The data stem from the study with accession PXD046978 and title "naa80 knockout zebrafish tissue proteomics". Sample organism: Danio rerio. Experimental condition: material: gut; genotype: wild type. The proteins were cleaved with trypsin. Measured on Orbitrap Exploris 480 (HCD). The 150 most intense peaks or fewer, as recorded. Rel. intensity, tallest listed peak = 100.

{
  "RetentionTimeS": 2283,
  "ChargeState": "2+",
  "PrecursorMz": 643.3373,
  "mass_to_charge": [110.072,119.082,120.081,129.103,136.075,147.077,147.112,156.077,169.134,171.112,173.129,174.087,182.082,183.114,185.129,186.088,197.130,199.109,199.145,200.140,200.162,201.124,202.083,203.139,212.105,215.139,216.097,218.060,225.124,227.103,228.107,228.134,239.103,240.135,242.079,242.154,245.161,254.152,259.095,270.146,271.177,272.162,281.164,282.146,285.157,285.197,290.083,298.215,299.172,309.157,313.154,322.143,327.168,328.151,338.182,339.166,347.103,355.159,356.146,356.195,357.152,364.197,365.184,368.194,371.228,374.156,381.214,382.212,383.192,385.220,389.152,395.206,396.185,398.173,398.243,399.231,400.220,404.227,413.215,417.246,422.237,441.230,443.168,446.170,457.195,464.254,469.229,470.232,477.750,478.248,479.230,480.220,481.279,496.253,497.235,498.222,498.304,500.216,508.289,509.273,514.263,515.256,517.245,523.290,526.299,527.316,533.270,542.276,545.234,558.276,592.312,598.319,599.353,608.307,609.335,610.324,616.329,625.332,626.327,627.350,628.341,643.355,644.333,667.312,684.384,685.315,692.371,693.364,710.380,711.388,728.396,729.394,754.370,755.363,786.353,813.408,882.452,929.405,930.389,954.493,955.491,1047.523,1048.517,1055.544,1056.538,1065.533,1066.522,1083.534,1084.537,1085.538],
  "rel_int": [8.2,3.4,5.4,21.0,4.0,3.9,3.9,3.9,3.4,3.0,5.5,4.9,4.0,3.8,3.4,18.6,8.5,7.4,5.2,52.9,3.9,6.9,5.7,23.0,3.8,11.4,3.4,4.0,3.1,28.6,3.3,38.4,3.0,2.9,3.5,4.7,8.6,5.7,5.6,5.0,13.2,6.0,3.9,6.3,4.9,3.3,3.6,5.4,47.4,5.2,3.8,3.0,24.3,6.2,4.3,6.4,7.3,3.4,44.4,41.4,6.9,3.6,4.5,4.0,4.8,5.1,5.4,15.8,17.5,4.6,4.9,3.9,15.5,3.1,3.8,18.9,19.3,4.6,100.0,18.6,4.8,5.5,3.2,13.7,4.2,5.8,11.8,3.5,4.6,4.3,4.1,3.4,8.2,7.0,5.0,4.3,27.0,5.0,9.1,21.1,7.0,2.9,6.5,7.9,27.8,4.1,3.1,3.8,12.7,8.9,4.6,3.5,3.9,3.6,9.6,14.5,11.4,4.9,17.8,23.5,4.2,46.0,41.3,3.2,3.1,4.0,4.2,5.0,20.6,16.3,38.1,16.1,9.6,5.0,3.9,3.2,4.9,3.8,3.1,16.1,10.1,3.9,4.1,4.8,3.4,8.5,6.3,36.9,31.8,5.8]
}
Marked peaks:
  203.14 y2 +IA
  558.28 y5 +PEE
  202.08 b2 +NS
  526.30 b5 +KPV
  627.35 b6 +T
  728.40 b7 +T
  954.49 b9 +PE
  477.75 b9++
  1083.53 b10 +E
  542.28 b10++
  185.13 y2-H2O
  313.15 b3-NH3
  508.29 b5-H2O
  509.27 b5-NH3
  609.34 b6-H2O
  610.32 b6-NH3
  710.38 b7-H2O
  404.23 b8-H2O++
  1065.53 b10-H2O
  1066.52 b10-NH3
  533.27 b10-H2O++
  174.09 a2
  498.30 a5
  599.35 a6
  1055.54 a10
  328.15 internal TPE
  356.15 internal PEE
  457.20 internal TPEE
  469.23 internal PEEI
  357.15 internal PEE isotope
  470.23 internal PEEI isotope
  478.25 b9++ isotope
  711.39 b7-H2O isotope
  729.39 b7 isotope
  955.49 b9 isotope
  1056.54 a10 isotope
  1084.54 b10 isotope
  1085.54 b10 2nd isotope
Possible identities:
1) NSKPVTTPEEIA (confidence 0.99)
Elemental formula: C55H92N14O21
Explained intensity: 32%
Bond coverage: 6 of 11
Species: Danio rerio
Neutral mass: 1284.660 Da
Peptide ends: one end was not made by the enzyme